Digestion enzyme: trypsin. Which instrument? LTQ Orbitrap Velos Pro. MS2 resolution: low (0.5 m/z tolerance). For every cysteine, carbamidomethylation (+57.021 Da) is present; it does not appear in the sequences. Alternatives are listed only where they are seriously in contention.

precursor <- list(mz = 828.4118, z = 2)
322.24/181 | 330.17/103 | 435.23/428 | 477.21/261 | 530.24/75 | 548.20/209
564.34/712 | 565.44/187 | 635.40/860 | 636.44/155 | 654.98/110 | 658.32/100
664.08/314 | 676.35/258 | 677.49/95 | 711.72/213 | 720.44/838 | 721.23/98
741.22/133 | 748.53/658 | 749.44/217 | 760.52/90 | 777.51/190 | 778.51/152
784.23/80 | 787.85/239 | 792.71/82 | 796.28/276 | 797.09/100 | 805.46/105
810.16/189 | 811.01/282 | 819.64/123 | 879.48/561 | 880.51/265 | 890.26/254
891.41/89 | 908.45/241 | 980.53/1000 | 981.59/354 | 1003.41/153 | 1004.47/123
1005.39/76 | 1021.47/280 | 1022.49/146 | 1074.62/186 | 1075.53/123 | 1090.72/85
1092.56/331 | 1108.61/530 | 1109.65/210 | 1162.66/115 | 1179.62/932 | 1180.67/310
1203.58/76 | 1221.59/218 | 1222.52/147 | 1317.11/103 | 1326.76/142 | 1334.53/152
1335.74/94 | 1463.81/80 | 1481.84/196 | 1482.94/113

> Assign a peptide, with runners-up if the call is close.
1) SELM(+15.99)AQTMLAELFR, high, 99%

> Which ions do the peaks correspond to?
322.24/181 y2+ | 330.17/103 b3+ | 435.23/428 y3+ | 477.21/261 b4+ | 530.24/75 b5-H2O+ | 548.20/209 b5+
564.34/712 y4+ | 565.44/187 y4+ M+1 | 635.40/860 y5+ | 636.44/155 y5+ M+1 | 654.98/110 none | 658.32/100 b6-H2O+
664.08/314 y11++ | 676.35/258 b6+ | 677.49/95 b6+ M+1 | 711.72/213 none | 720.44/838 y12++ | 721.23/98 none
741.22/133 none | 748.53/658 y6+ | 749.44/217 y6+ M+1 | 760.52/90 none | 777.51/190 b7+ | 778.51/152 none
784.23/80 none | 787.85/239 none | 792.71/82 none | 796.28/276 none | 797.09/100 none | 805.46/105 none
810.16/189 none | 811.01/282 none | 819.64/123 precursor-H2O++ | 879.48/561 y7+ | 880.51/265 y7+ M+1 | 890.26/254 none
891.41/89 none | 908.45/241 b8+ | 980.53/1000 y8+ | 981.59/354 y8+ M+1 | 1003.41/153 b9-H2O+ | 1004.47/123 none
1005.39/76 none | 1021.47/280 b9+ | 1022.49/146 b9+ M+1 | 1074.62/186 b10-H2O+ | 1075.53/123 none | 1090.72/85 none
1092.56/331 b10+ | 1108.61/530 y9+ | 1109.65/210 y9+ M+1 | 1162.66/115 y10-NH3+ | 1179.62/932 y10+ | 1180.67/310 y10+ M+1
1203.58/76 b11-H2O+ | 1221.59/218 b11+ | 1222.52/147 b11+ M+1 | 1317.11/103 none | 1326.76/142 y11+ | 1334.53/152 b12+
1335.74/94 none | 1463.81/80 b13-H2O+ | 1481.84/196 b13+ | 1482.94/113 b13+ M+1

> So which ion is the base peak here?
m/z 980.53 corresponds to y8+, i.e. the last 8 residues (TMLAELFR), charge 1+.